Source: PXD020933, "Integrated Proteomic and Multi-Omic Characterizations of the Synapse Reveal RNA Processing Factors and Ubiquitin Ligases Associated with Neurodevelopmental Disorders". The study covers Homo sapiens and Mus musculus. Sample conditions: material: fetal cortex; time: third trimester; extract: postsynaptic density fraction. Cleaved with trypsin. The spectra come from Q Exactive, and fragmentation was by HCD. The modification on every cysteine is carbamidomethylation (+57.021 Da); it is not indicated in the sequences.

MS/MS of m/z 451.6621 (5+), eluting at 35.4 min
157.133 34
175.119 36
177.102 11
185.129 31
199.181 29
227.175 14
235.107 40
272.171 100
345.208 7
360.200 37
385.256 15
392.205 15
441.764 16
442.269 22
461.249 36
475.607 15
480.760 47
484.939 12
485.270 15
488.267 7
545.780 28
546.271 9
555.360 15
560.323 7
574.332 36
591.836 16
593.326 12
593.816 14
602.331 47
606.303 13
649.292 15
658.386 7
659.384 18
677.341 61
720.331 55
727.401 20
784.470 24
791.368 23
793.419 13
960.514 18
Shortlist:
- QVRPVTEKLPANHPLLTGQR (very likely)
PTMs: none
Molecular formula: C99H168N32O28
Error: +1.6 ppm
Backbone bonds with an ion: 6 of 19
Neutral mass: 2253.274 Da
Order not shown by the fragments: Q1-L9, P10-H13, P14-L15, G18-Q19
What each peak is:
175.119: y1
360.200: y3
461.249: y4
574.332: y5
593.326: y11-H2O++
593.816: y11-NH3++
602.331: y11++
658.386: b12-H2O++
727.401: b13-NH3++
784.470: y7
793.419: b7-NH3